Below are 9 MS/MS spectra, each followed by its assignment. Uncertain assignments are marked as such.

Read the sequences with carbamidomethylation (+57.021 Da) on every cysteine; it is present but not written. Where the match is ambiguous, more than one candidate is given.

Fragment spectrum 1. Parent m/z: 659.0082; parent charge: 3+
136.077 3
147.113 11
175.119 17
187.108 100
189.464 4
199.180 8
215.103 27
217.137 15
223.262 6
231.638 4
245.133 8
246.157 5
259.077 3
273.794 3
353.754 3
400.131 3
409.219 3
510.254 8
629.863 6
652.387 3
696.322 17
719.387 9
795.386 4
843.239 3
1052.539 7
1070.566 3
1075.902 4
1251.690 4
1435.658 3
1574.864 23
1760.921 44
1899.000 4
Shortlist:
#1 DVADIRPAVDKVADAYEK (0.90)
Backbone bonds with an ion: 7 of 17
Explained peaks:
immonium Y: 136.077
y1: 147.113
a2: 187.108
b2: 215.103
y4: 510.254
y6: 696.322
y7: 795.386
b10: 1052.539
y14: 1574.864
y16: 1760.921

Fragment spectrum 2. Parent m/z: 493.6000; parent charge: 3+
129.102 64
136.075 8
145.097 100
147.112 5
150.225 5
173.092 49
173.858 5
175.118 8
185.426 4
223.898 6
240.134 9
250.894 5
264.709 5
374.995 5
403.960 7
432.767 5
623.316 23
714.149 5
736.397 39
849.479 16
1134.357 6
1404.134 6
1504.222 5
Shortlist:
#1 TAEAEKLLEGVYR (0.90)
Backbone bonds with an ion: 5 of 12
Explained peaks:
immonium Y: 136.075
a2: 145.097
b2: 173.092
y1: 175.118
y5: 623.316
y6: 736.397
y7: 849.479

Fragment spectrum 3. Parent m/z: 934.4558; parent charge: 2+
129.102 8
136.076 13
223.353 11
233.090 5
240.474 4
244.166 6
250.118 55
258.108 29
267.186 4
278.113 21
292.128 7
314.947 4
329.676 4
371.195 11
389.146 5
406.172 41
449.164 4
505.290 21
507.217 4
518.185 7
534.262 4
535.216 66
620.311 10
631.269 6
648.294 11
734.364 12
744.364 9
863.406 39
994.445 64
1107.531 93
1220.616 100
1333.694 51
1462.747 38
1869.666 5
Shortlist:
#1 NYQEILLMENDRMAK (0.99)
Backbone bonds with an ion: 10 of 14
Explained peaks:
y1-H2O: 129.102
immonium Y: 136.076
a2: 250.118
int QE: 258.108
b2: 278.113
int YQ: 292.128
int QEI: 371.195
b3-NH3: 389.146
b3: 406.172
y4: 505.290
a4: 507.217
b4-NH3: 518.185
b4: 535.216
y5: 620.311
b5-NH3: 631.269
b5: 648.294
y6: 734.364
b6-NH3: 744.364
y7: 863.406
y8: 994.445
y9: 1107.531
y10: 1220.616
y11: 1333.694
y12: 1462.747

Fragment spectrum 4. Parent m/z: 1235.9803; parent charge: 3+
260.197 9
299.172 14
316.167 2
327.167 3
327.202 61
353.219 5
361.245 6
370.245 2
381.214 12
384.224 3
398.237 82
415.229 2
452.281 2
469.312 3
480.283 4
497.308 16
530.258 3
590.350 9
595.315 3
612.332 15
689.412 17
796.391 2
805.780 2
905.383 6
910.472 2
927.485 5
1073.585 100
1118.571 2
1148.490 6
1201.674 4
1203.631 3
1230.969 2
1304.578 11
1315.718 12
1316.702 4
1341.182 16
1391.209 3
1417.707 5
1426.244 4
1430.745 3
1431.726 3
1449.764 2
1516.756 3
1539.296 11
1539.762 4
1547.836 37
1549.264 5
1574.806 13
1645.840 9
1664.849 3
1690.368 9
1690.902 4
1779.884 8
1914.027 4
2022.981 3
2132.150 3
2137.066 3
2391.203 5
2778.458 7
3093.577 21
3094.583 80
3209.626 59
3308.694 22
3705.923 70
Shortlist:
#1 VNLAVDPFAVGQNRFTLAFAGSDNKPATDVSAATIK (0.90)
Backbone bonds with an ion: 16 of 35
Explained peaks:
y2: 260.197
int NLA: 299.172
int PFA: 316.167
b3: 327.202
y3: 361.245
a4: 370.245
b4-NH3: 381.214
b4: 398.237
a5: 469.312
b5-NH3: 480.283
b5: 497.308
y6: 590.350
b6-NH3: 595.315
b6: 612.332
y7: 689.412
b9-NH3: 910.472
b9: 927.485
y11: 1073.585
y12: 1201.674
y13: 1315.718
y14: 1430.745
y30-NH3++: 1539.296
y16: 1574.806
y17: 1645.840
b33-NH3++: 1664.849
y33++: 1690.368
b18: 1914.027
b20: 2132.150
b23: 2391.203
y30: 3094.583
y31: 3209.626
y32: 3308.694
p: 3705.923

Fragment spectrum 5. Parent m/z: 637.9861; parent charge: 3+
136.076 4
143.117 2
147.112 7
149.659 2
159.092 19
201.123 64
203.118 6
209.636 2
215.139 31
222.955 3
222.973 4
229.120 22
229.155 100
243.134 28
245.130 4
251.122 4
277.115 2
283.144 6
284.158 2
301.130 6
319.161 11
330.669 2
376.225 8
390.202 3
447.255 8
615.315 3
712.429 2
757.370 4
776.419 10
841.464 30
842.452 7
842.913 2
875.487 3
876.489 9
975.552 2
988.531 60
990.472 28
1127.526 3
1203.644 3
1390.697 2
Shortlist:
#1 DIVALCIHPMFGPGAGEK (0.90)
Backbone bonds with an ion: 6 of 17
Explained peaks:
y1: 147.112
a2: 201.123
b2: 229.120
y7: 615.315
y14++: 757.370
y10: 990.472
y11: 1127.526

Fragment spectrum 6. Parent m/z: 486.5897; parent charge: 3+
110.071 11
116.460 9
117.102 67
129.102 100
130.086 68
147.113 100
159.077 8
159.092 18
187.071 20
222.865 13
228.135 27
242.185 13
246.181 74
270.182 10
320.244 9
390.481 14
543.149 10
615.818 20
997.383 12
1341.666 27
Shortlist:
#1 VQGETFHQWVVK (0.90)
Backbone bonds with an ion: 3 of 11
Explained peaks:
immonium H: 110.071
y1-H2O: 129.102
y1-NH3: 130.086
y1: 147.113
int GE-CO: 159.077
immonium W: 159.092
int GE: 187.071
b2: 228.135
y2: 246.181
y10++: 615.818
y11-NH3: 1341.666

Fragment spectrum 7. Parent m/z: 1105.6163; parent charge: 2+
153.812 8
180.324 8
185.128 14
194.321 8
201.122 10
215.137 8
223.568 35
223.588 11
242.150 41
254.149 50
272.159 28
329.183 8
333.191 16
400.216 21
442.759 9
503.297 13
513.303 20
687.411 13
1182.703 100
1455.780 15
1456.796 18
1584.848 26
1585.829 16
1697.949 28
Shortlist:
#1 IASIQIEDGTPVWILAGIWK (0.90)
Backbone bonds with an ion: 9 of 19
Explained peaks:
b2: 185.128
int SI: 201.122
int IQ: 242.150
b3-H2O: 254.149
b3: 272.159
int SIQ: 329.183
y2: 333.191
int ASIQ: 400.216
y4: 503.297
b5: 513.303
y6: 687.411
y10: 1182.703
y13: 1455.780
y14: 1584.848
y15: 1697.949

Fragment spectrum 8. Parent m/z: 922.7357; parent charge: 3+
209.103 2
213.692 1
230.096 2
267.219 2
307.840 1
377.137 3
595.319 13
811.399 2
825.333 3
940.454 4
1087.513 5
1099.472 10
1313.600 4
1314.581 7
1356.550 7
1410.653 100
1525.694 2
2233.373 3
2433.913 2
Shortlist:
#1 CPHAMEVCKQDPPEFETDTGYVR (0.90)
Backbone bonds with an ion: 8 of 22
Explained peaks:
int HA: 209.103
a2: 230.096
b3-H2O: 377.137
y5: 595.319
y7: 811.399
b7: 825.333
y8: 940.454
y9: 1087.513
y11: 1313.600
b11: 1356.550
y12: 1410.653
y13: 1525.694

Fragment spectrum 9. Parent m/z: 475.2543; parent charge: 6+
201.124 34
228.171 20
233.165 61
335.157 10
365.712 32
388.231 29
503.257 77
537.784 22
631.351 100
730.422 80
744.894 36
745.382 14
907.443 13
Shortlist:
#1 FLQERGEGIHHIAITADDIVKDVNR (0.60)
Explained peaks:
int VK: 228.171
a2: 233.165
y6++: 365.712
y3: 388.231
y4: 503.257
y5: 631.351
y6: 730.422
b13++: 744.894

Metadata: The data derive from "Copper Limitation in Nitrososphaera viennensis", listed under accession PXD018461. This one is from Nitrososphaera viennensis EN76. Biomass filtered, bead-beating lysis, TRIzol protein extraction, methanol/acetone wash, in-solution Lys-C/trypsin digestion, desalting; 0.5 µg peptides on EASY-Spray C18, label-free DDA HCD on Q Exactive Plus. The protein sample was treated with trypsin for digestion. The mass spectrometer was Q Exactive Plus. Note that fragments of known charge are reported as if singly charged.